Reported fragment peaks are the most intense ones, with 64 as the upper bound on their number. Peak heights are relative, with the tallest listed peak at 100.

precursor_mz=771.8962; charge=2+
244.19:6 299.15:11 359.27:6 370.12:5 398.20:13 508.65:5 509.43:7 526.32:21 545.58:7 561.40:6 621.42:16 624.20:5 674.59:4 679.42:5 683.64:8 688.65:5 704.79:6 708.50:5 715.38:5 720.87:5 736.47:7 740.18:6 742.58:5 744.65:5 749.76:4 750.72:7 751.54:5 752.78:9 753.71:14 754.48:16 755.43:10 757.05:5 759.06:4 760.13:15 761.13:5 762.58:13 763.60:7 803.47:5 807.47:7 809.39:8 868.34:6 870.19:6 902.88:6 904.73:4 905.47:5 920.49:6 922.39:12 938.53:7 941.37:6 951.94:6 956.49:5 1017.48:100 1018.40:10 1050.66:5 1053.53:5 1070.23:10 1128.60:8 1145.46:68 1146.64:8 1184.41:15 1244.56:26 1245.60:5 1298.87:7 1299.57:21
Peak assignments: 244.19: y2 +PK, 359.27: y3 +D, 621.42: y5 +MM, 920.49: y7 +LW, 1017.48: y8 +P, 1145.46: y9 +Q, 1244.56: y10 +V, 679.42: y11 2+ +I, 299.15: b3 +ANI, 398.20: b4 +V, 526.32: b5 +Q, 922.39: b8 +PLW, 1053.53: b9 +M, 1184.41: b10 +M, 1299.57: b11 +D, 905.47: b8-NH3, 370.12: a4, 708.50: a7, 1018.40: y8 iso1, 1146.64: y9 iso1, 1245.60: y10 iso1
Potential peptides:
1. ANIVQPLWMMDPK (prob. 99%)
Modified residues: none
Formula: C70H111N17O18S2
Calculated monoisotopic mass: 1541.7734 Da
Explained intensity: 56%
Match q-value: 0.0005
Observed mass: 1541.778 Da
Stretches of unproven order: A1-N2, L7-W8, P12-K13

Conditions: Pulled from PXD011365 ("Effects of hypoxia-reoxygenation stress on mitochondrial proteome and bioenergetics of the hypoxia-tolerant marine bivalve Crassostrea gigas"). The sample was obtained from Magallana gigas. Conditions of this sample: material: gill mitochondria. The proteins were cleaved with trypsin. Which fragmentation method? CID. Fragment tolerance: 0.5 m/z.